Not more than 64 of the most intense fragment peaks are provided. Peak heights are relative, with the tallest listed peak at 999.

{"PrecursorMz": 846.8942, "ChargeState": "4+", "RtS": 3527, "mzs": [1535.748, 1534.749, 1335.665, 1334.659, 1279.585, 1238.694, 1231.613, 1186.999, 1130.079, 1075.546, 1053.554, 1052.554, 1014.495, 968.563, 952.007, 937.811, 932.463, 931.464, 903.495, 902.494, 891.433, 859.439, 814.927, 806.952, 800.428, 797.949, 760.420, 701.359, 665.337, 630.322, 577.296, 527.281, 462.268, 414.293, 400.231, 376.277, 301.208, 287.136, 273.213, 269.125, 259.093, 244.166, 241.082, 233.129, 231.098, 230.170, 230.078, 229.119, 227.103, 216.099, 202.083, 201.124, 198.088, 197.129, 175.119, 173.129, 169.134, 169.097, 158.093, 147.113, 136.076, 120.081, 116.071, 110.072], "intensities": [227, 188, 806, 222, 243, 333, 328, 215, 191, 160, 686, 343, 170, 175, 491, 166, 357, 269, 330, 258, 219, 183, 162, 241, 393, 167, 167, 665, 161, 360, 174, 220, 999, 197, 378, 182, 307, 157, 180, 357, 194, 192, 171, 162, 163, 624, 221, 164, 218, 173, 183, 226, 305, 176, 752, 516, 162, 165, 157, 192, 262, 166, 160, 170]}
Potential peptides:
* NDDDDDRPSPPEEPAAGPRDPEVLVATEQRP 90%
Modified residues: none | Molecular formula: C140H218N42O56 | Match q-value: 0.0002 | Protein match: Proteasome subunit alpha type-1 (Prosalpha6, P12881) | Residues: 249-279 | Organism: Drosophila melanogaster | Measured neutral mass: 3383.548 Da
Fragment ions: {"y1 +P": 116.071, "y3 +QR": 400.231, "y5 +TE": 630.322, "y6 +A": 701.359, "y7 +V": 800.428, "y18^2": 952.007, "b2 +ND": 230.078, "b22^2": 1186.999, "a2": 202.083}

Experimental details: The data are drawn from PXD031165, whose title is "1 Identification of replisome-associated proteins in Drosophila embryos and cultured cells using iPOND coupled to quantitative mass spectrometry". The biological source of the sample is Drosophila melanogaster. Protein digestion was performed with trypsin. Fragmentation technique: HCD.